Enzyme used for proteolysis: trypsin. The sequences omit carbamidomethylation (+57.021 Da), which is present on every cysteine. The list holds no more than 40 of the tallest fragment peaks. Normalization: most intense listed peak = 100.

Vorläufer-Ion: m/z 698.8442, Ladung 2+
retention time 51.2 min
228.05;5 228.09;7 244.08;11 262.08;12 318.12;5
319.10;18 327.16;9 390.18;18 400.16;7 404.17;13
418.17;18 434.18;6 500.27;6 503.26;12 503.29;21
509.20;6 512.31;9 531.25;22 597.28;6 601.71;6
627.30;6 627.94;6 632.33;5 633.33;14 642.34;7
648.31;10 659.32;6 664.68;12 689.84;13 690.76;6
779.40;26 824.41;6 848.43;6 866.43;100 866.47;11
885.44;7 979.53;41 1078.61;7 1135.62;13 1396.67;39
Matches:
1. TCGVISFELTGGR (high, 99%)
Calculated mass: 1395.6816 Da
Intensity explained: 66%
Neutral mass: 1395.674 Da
Order not shown by the fragments: L9-R13
Peaks accounted for:
262.08: b2
319.10: b3
390.18: a4
400.16: b4-H2O
418.17: b4
503.29: y5
531.25: b5
632.33: y6
648.31: y12 2+
689.84: precursor-H2O 2+
779.40: y7
848.43: y8-H2O
866.43: y8
979.53: y9
1135.62: y11
1396.67: precursor